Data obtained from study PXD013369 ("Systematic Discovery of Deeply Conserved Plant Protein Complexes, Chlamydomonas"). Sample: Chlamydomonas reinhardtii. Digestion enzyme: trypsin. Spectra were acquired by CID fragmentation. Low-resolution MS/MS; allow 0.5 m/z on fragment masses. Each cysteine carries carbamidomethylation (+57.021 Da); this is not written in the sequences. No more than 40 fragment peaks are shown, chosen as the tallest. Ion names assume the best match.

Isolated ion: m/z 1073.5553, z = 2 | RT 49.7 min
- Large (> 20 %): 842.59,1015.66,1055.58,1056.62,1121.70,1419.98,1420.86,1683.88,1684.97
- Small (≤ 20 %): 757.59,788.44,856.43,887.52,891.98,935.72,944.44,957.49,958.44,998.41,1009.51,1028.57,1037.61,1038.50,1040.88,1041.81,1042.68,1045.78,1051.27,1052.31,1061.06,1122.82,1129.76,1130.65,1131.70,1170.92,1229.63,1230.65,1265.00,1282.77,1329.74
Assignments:
  788.44 y6+
  887.52 y7+ +V
  1015.66 y8+ +K
  1130.65 y9+ +D
  1229.63 y10+ +V
  1683.88 y14+
  842.59 y14++
  891.98 y15++ +V
  935.72 y16++ +S
  1230.65 y10+ isotope
  1684.97 y14+ isotope
Peptide call: YISVPEEVVDKVQEENLR - 0.90
Theoretical neutral mass: 2145.0954 Da
Matched intensity: 30%
Bonds covered: 8 of 17
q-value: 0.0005
Taxon: Chlamydomonas reinhardtii
Observed mass: 2145.096 Da
Residues whose order the peaks leave open: Y1-I2, P5-V8, Q13-R18